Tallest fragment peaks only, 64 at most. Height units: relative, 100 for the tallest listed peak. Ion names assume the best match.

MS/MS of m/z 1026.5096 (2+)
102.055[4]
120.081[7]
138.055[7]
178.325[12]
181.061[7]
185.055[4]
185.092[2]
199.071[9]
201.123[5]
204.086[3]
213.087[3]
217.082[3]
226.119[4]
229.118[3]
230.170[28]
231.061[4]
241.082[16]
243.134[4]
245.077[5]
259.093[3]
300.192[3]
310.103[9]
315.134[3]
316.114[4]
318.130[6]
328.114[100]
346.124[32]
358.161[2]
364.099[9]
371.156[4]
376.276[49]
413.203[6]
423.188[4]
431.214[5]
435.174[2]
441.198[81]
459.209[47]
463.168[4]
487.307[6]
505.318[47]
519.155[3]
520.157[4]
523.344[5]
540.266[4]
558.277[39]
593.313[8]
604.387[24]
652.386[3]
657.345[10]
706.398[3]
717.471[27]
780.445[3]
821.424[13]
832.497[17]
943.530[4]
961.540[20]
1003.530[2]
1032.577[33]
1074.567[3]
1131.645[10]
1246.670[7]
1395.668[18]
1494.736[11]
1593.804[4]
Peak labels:
376.276  y1
505.318  y2
604.387  y3
717.471  y4
832.497  y5
961.540  y6
1032.577  y7
1131.645  y8
1246.670  y9
1395.668  y10
1494.736  y11
1593.804  y12
259.093  b2
346.124  b3
459.209  b4
558.277  b5
657.345  b6
487.307  y2-H2O
943.530  y6-H2O
241.082  b2-H2O
328.114  b3-H2O
441.198  b4-H2O
540.266  b5-H2O
102.055  a1
318.130  a3
431.214  a4
199.071  ES-H2O internal
201.123  SL internal
217.082  ES internal
229.118  DL internal
245.077  ED internal
300.192  SLV internal
316.114  AED internal
358.161  EDL internal
364.099  VC[Methylthio]D internal
463.168  VVC[Methylthio]D internal
230.170  tag ion
Likeliest peptide: [Acetyl]-SESLVVC[Methylthio]DVAEDLVEK[TMT6plex]
Est. probability: 99%
Mods: acetylation on the N-terminus, methylthio (MMTS) blocking on C7 and a TMT 6/10/11-plex tag on K16
Chemical formula: C84[13C]4H147N18[15N]O32S2
Precursor error: +2.0 ppm
Intensity explained: 84%
Cleavages seen: 14 of 15
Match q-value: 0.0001
Neutral mass: 2051.005 Da

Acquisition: Organism: Mus musculus. Enzyme used for proteolysis: trypsin. Instrument used: Orbitrap Fusion Lumos.